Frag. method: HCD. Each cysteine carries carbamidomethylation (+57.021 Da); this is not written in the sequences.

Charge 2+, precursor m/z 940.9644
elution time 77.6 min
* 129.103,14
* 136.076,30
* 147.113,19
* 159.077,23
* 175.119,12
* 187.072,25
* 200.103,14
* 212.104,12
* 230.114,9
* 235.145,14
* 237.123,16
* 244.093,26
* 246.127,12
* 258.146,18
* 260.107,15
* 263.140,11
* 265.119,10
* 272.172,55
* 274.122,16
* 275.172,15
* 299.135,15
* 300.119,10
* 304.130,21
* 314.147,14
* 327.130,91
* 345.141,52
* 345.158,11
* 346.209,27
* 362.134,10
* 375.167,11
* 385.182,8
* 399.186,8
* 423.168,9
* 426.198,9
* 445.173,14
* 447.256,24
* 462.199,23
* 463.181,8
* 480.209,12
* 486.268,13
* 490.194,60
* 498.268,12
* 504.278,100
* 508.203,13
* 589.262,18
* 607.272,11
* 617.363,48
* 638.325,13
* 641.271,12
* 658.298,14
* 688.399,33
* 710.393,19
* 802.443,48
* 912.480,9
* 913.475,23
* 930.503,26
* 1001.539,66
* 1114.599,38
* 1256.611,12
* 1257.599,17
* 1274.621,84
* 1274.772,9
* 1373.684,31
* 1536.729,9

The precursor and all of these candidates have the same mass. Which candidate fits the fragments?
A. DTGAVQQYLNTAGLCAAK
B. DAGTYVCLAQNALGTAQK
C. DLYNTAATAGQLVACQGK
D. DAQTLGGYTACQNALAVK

It is B, DAGTYVCLAQNALGTAQK.

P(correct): 99%
Annotated peaks: 147.113 [y1], 275.172 [y2], 346.209 [y3], 447.256 [y4], 504.278 [y5], 617.363 [y6], 688.399 [y7], 802.443 [y8], 930.503 [y9], 1001.539 [y10], 187.072 [b2], 244.093 [b3], 345.141 [b4], 508.203 [b5], 607.272 [b6], 129.103 [y1-H2O], 258.146 [y2-NH3], 486.268 [y5-H2O], 913.475 [y9-NH3], 327.130 [b4-H2O], 490.194 [b5-H2O], 589.262 [b6-H2O], 159.077 [a2], 480.209 [a5], 200.103 [int AQ], 212.104 [int AGT-H2O], 230.114 [int AGT], 235.145 [int YV-CO], 237.123 [int TY-CO], 246.127 [int CL-CO], 260.107 [int VC], 263.140 [int YV], 265.119 [int TY], 274.122 [int CL], 314.147 [int AQN], 345.158 [int CLA], 385.182 [int AQNA], 423.168 [int YVC], 136.076 [immonium Y]